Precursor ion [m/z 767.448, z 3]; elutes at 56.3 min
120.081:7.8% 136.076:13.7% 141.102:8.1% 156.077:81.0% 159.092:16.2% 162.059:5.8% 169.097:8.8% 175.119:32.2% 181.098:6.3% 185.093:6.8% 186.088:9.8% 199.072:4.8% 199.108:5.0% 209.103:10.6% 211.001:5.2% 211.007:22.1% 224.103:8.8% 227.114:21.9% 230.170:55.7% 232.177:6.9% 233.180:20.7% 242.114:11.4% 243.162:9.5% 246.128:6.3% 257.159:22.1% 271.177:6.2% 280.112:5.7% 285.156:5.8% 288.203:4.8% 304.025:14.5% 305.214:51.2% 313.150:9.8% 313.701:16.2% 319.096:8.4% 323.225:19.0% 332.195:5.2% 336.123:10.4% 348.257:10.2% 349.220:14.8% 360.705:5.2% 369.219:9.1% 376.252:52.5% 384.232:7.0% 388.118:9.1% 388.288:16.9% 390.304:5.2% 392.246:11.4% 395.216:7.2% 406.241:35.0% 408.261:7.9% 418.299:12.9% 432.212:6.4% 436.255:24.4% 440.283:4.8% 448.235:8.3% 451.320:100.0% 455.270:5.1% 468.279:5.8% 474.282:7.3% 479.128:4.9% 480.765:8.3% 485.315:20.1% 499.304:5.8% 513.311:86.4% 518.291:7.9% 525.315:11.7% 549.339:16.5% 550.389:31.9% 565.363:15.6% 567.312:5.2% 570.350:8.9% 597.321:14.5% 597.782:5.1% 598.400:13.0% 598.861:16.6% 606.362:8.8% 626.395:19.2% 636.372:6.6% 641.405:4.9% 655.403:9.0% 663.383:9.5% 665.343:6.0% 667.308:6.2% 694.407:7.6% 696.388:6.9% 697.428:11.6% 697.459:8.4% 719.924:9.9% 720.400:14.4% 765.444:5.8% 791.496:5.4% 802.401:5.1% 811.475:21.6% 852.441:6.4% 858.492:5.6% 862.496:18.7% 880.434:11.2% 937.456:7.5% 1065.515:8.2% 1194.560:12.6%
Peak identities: 451.320 y1; 565.363 y2; 694.407 y3; 765.444 y4; 862.496 y5; 570.350 b5++; 598.861 b6++; 655.403 b7++; 719.924 b8++; 305.214 whole tag
Candidate: [+304.2071]-K[+304.2071]SSVEGLEPAENK[+304.2071]
Estimated probability: 90%
Modified residues: a TMTpro tag on the N-terminus, a TMTpro tag on K1 and a TMTpro tag on K13
Calculated mass: 2299.3205 Da
Intensity explained: 17%
Cleavages seen: 8 of 12
Observed mass: 2299.322 Da
Order not fixed by the main ion series: K1-E5
Another precursor seems to contribute: [+304.2071]-AHIANPSGASTEC[+57.0215]FVK[+304.2071], 3+, precursor 766.41. Ions: 513.311 b2; 550.389 y2; 626.395 b3; 697.428 b4; 697.459 y3; 811.475 b5

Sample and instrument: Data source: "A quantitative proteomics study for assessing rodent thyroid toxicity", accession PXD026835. Organism of origin: Rattus norvegicus. Experimental condition: strain: Wistar (RjHan:WI), male; material: liver; fraction: 1. Proteolysis was carried out with trypsin. The instrument in this experiment was Q Exactive HF; ions were fragmented by HCD.